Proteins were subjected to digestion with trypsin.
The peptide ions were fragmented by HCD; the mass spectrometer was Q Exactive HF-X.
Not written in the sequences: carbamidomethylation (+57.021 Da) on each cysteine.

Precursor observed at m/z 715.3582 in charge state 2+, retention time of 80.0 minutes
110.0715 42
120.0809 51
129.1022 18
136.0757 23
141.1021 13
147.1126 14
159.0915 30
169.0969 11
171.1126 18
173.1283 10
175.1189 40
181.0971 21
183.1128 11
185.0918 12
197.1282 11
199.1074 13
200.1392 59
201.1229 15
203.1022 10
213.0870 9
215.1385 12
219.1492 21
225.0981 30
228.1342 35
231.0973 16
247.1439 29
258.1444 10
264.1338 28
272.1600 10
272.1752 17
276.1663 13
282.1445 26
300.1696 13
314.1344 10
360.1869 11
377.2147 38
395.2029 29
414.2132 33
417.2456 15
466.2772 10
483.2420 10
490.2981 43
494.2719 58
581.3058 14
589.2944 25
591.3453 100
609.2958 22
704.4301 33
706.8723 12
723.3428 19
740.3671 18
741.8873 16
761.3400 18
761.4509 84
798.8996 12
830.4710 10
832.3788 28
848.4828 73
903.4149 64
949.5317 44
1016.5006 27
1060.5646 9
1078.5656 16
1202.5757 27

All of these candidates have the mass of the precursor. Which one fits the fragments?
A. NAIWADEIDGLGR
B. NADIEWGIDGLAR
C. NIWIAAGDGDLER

Option C, NIWIAAGDGDLER. How many b and y ions does each candidate match? 1 for A, 2 for B and 10 for C.

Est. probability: 0.99
Annotation:
ion	m/z
y_1	175.1189
y_3	417.2456
y_5	589.2944
y_7	761.3400
y_8	832.3788
y_9	903.4149
y_10	1016.5006
y_11	1202.5757
b_2	228.1342
b_3	414.2132
b_5-17	581.3058
a_2	200.1392
immonium W	159.0915